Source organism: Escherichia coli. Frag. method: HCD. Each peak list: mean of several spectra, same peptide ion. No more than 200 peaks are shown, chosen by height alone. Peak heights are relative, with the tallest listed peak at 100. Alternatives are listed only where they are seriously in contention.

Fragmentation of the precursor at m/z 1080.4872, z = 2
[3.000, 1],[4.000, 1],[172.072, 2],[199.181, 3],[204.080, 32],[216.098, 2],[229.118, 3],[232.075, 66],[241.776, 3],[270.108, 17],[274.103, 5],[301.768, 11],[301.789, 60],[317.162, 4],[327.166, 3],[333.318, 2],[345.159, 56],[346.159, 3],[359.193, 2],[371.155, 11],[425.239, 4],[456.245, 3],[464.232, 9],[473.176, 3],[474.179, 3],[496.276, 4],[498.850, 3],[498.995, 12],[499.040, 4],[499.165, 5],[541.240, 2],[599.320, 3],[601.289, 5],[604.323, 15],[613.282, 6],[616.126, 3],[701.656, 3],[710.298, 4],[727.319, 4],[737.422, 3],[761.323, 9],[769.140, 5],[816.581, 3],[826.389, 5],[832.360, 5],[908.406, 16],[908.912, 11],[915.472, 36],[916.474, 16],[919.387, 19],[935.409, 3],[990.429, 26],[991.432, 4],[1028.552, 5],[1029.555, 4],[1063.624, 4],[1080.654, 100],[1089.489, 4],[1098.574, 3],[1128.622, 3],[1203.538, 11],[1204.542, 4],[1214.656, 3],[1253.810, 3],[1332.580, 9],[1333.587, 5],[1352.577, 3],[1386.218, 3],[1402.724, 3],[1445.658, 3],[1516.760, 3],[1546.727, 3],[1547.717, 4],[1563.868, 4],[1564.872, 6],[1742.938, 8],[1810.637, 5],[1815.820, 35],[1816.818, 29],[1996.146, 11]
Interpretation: C(+57.02)ALPGDTLENVASAC(+57.02)HWMK
Confidence: confident
PTMs: carbamidomethylation on C1 and carbamidomethylation on C15
Molecular formula: C91H142N26O29S3
Monoisotopic mass: 2158.9598 Da
Share of listed intensity explained: 51%
Backbone bonds with an ion: 13 of 18
Source protein: Hydroxyethylthiazole kinase (thiM, P76423)
Species: Escherichia coli
Residues whose order the peaks leave open: C1-A2, P4-D6, W17-K19
Fragment matches: 204.080 a2; 232.075 b2; 270.108 internal-PGD; 274.103 internal-GDT; 317.162 a3; 345.159 b3; 346.159 b3 isotope; 371.155 internal-PGDT; 456.245 internal-LENV; 464.232 y3; 601.289 y4; 613.282 internal-PGDTLE; 761.323 y5; 832.360 y6; 908.406 y16 2+; 908.912 y16 2+ isotope; 919.387 y7; 990.429 y8; 991.432 y8 isotope; 1089.489 y9; 1203.538 y10; 1204.542 y10 isotope; 1332.580 y11; 1333.587 y11 isotope; 1445.658 y12; 1546.727 y13; 1547.717 y13 isotope; 1815.820 y16; 1816.818 y16 isotope